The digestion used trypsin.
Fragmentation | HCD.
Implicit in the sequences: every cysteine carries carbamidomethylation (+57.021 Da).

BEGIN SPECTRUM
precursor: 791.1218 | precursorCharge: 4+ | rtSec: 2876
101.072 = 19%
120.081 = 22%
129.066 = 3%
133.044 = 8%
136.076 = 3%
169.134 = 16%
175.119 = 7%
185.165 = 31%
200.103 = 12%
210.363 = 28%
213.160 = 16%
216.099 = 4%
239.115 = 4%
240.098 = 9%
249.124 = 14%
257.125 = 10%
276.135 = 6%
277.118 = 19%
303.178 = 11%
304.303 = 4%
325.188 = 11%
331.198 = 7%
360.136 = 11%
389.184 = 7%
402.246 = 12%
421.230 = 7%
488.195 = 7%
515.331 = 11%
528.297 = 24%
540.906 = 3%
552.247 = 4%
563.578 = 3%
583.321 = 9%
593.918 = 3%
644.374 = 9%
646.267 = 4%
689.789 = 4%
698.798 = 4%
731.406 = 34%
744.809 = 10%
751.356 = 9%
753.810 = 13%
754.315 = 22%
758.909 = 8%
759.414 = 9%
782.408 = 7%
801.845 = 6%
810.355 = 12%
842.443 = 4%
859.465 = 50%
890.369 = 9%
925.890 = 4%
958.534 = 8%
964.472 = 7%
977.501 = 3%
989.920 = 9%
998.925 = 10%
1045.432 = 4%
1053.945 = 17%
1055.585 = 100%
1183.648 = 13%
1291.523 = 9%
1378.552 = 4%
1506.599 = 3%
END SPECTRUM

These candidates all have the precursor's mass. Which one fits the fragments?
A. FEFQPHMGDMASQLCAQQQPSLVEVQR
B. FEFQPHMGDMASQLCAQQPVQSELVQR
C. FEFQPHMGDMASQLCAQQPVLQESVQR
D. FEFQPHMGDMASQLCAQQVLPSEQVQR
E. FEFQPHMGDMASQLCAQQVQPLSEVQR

B, which is FEFQPHMGDMASQLCAQQPVQSELVQR.

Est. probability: 99%
Fragment ions: {"101.07": "Q immonium", "120.08": "F immonium", "133.04": "C(cam) immonium", "175.12": "y1", "185.17": "int LV-CO", "200.10": "int AQ", "213.16": "int LV", "216.10": "int SQ", "249.12": "a2", "257.13": "int QQ", "276.14": "int FQ", "277.12": "b2", "303.18": "y2", "325.19": "int QPV", "360.14": "int CAQ", "402.25": "y3", "421.23": "y7-H2O(2+)", "488.20": "int CAQQ", "515.33": "y4", "528.30": "y9(2+)", "552.25": "b4", "583.32": "y10-H2O(2+)", "644.37": "y5", "646.27": "b11(2+)", "689.79": "b12(2+)", "731.41": "y6", "744.81": "b13-H2O(2+)", "753.81": "b13(2+)", "754.32": "b13(2+) iso1", "801.85": "b14-NH3(2+)", "810.36": "b14(2+)", "842.44": "y7-NH3", "859.47": "y7", "890.37": "b15(2+)", "925.89": "b16(2+)", "958.53": "y8", "989.92": "b17(2+)", "1045.43": "b18-NH3(2+)", "1053.95": "b18(2+)", "1055.59": "y9", "1183.65": "y10", "1291.52": "b11", "1378.55": "b12"}